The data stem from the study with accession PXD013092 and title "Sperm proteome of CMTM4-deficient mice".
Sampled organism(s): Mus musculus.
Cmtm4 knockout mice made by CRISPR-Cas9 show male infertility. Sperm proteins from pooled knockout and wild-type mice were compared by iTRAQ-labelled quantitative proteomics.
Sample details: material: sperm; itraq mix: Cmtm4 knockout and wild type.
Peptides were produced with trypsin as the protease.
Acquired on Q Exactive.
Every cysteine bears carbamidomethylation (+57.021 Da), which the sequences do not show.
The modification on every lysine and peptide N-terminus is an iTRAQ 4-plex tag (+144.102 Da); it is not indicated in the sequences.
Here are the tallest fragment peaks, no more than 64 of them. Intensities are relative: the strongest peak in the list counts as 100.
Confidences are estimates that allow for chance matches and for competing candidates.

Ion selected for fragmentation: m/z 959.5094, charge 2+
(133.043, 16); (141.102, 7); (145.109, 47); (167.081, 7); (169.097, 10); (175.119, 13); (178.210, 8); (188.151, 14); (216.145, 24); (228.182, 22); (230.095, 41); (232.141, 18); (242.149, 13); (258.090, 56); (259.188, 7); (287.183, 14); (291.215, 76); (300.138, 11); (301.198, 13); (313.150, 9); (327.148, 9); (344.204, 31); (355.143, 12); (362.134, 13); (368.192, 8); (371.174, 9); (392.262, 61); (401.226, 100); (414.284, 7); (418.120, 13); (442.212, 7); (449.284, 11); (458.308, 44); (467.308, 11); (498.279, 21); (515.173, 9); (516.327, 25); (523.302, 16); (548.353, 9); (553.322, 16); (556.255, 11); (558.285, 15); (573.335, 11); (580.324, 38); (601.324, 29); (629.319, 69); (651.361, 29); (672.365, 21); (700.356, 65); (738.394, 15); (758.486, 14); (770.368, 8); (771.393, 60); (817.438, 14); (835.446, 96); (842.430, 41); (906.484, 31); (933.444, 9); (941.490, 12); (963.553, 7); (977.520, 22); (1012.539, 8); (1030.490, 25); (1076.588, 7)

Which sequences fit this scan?
AAGGPMAAAVAAPSAGMTK, secure

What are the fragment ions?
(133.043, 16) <none>; (141.102, 7) <internal-AP-CO>; (145.109, 47) <intact tag>; (167.081, 7) <none>; (169.097, 10) <internal-AP>; (175.119, 13) <none>; (178.210, 8) <none>; (188.151, 14) <a1>; (216.145, 24) <b1>; (228.182, 22) <none>; (230.095, 41) <none>; (232.141, 18) <none>; (242.149, 13) <internal-AAV>; (258.090, 56) <none>; (259.188, 7) <a2>; (287.183, 14) <b2>; (291.215, 76) <y1>; (300.138, 11) <internal-PMA>; (301.198, 13) <none>; (313.150, 9) <internal-PSAG>; (327.148, 9) <none>; (344.204, 31) <b3>; (355.143, 12) <none>; (362.134, 13) <none>; (368.192, 8) <none>; (371.174, 9) <internal-PMAA>; (392.262, 61) <y2>; (401.226, 100) <b4>; (414.284, 7) <none>; (418.120, 13) <none>; (442.212, 7) <internal-PMAAA>; (449.284, 11) <none>; (458.308, 44) <none>; (467.308, 11) <none>; (498.279, 21) <b5>; (515.173, 9) <none>; (516.327, 25) <none>; (523.302, 16) <y3>; (548.353, 9) <none>; (553.322, 16) <none>; (556.255, 11) <none>; (558.285, 15) <none>; (573.335, 11) <none>; (580.324, 38) <y4>; (601.324, 29) <y12-NH3++>; (629.319, 69) <b6>; (651.361, 29) <y5>; (672.365, 21) <a7>; (700.356, 65) <b7>; (738.394, 15) <y6>; (758.486, 14) <none>; (770.368, 8) <none>; (771.393, 60) <b8>; (817.438, 14) <y7-H2O>; (835.446, 96) <y7>; (842.430, 41) <b9>; (906.484, 31) <y8>; (933.444, 9) <none>; (941.490, 12) <b10>; (963.553, 7) <none>; (977.520, 22) <y9>; (1012.539, 8) <b11>; (1030.490, 25) <none>; (1076.588, 7) <y10>

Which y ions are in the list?
y1, y2, y3, y4, y5, y6, y7, y8, y9 and y10.

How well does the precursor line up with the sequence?
The m/z should be 959.5101 in theory, so the error is -0.7 ppm.